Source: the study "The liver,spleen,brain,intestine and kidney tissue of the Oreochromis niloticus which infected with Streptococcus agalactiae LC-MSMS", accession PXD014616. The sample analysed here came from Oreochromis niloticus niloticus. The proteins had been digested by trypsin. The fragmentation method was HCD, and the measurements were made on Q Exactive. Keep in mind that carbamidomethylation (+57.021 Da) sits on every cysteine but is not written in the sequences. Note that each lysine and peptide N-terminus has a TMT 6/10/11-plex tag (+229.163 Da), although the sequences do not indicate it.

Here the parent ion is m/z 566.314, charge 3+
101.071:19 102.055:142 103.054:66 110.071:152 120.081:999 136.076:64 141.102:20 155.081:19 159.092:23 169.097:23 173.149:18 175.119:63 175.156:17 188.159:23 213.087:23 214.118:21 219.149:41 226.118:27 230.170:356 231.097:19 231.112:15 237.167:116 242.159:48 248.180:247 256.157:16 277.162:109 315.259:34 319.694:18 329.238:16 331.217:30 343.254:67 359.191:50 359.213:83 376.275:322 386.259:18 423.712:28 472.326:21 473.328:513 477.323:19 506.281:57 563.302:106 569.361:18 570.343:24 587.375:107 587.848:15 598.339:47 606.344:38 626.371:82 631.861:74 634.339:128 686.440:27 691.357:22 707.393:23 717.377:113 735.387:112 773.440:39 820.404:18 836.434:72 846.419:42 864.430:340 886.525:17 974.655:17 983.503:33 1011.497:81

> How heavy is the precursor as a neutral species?
1695.920 Da, found by subtracting 1.00728 from the m/z and multiplying the difference by 3.

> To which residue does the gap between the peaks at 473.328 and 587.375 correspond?
A gap of 114.047 fits asparagine (N), residue mass 114.043.

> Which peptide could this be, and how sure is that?
EFGATEFVNPK, near certain

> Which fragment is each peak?
E immonium	102.055
F immonium	120.081
internal-TE-H2O	213.087
internal-VN	214.118
cleaved tag	230.170
internal-TE	231.097
y2 2+	237.167
a1	331.217
b1	359.213
y1	376.275
y2	473.328
b2	506.281
b3	563.302
y3-H2O	569.361
y3-NH3	570.343
y3	587.375
a4	606.344
b4	634.339
y4	686.440
a5	707.393
b5-H2O	717.377
b5	735.387
a6	836.434
b6-H2O	846.419
b6	864.430
a7	983.503
b7	1011.497